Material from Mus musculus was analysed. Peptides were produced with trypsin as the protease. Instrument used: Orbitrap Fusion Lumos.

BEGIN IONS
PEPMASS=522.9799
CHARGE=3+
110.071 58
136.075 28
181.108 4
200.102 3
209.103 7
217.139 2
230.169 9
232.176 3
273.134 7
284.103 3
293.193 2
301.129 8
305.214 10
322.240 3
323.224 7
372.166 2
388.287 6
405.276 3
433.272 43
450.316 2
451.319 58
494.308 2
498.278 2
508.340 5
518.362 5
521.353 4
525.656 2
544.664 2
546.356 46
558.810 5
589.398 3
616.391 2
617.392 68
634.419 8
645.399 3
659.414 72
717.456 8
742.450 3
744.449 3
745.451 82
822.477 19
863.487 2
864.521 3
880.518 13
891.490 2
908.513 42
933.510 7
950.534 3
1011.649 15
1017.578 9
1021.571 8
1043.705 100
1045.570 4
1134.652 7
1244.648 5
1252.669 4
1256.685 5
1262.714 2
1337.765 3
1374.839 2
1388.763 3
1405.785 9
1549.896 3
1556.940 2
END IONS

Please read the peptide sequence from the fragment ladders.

Since the precursor at m/z 522.9799 has charge 3+, its neutral mass is 1565.918 Da.

We read the y series from the C-terminus, starting from water plus a proton (19.018):
y1 451.319: +432.301 = K(+304.21)
y3 659.414: +208.095 = possibly A + H
y4 822.477: +163.063 = Y
y5 950.534: +128.057 = Q
y6 1021.571: +71.037 = A
y7 1134.652: +113.081 = L/I
The gap from the last y ion to the whole peptide (MH+) is 432.27, which corresponds to Q with the terminal +304.21

From the N-terminus, the b series, with one proton (1.007) as its origin:
b1 433.272: +432.265 = Q with the terminal +304.21
b2 546.356: +113.084 = L/I
b3 617.392: +71.036 = A
b4 745.451: +128.059 = Q
b5 908.513: +163.062 = Y
b6 1045.570: +137.057 = H
What remains between the final b ion and the whole peptide (MH+, less water)? 503.34 = possibly A + K(+304.21)

Joining the ladders at b 1045.570 and y 451.319: 71.04 = A

Answer: the peptide is [TMTpro]-QLAQYHAK[TMTpro], with calculated mass 1565.918 Da. The mass differences alone cannot distinguish L from I.

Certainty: very strong, 99%
Annotated peaks:
immonium H 110.071
immonium Y 136.075
int. HA-CO 181.108
int. AQ 200.102
int. HA 209.103
int. YH-CO 273.134
int. YH 301.129
whole tag 305.214
int. YHA 372.166
a1 405.276
b1 433.272
y1 451.319
a2 518.362
b2 546.356
b7(2+) 558.810
a3 589.398
b3 617.392
y3 659.414
a4 717.456
b4 745.451
y4 822.477
a5 880.518
b5-NH3 891.490
b5 908.513
y5-NH3 933.510
y5 950.534
a6 1017.578
y6 1021.571
b6 1045.570
y7 1134.652